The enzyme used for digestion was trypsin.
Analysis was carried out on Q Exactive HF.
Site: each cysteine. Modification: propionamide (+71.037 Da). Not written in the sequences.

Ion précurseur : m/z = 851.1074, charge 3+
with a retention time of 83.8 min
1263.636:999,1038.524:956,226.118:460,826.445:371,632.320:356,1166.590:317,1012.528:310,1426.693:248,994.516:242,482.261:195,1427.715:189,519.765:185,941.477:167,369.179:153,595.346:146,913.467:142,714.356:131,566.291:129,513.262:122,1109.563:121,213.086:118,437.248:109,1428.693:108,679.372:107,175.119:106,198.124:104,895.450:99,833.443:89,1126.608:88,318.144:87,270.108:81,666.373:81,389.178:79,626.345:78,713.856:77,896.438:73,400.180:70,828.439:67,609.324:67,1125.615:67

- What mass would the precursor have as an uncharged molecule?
  Taking the proton mass 1.00728 off the m/z and then multiplying by 3 gives 2550.300 Da.

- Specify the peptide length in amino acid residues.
  Length: 23 residues.

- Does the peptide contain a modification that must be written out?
  The answer is no.

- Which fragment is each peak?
  175.119 [y1 +R], 437.248 [y3 +YV], 566.291 [y4 +E], 679.372 [y5 +L], 826.445 [y6 +F], 941.477 [y7 +D], 1038.524 [y8 +P], 519.765 [y8²⁺], 1109.563 [y9 +A], 1166.590 [y10 +G], 1263.636 [y11 +P], 632.320 [y11²⁺], 1426.693 [y12 +Y], 713.856 [y12²⁺], 913.467 [b9], 1012.528 [b10 +V], 1125.615 [b11 +I], 270.108 [b3-H2O], 369.179 [b4-H2O], 482.261 [b5-H2O], 595.346 [b6-H2O], 666.373 [b7-H2O], 895.450 [b9-H2O], 896.438 [b9-NH3], 994.516 [b10-H2O], 213.086 [int. PD], 226.118 [int. PGA], 318.144 [int. YPG], 400.180 [int. ADNV], 714.356 [y12²⁺ 13C], 1126.608 [b11 13C]

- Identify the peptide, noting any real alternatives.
  EGTVLLADNVIYPGAPDFLEYVR (99%)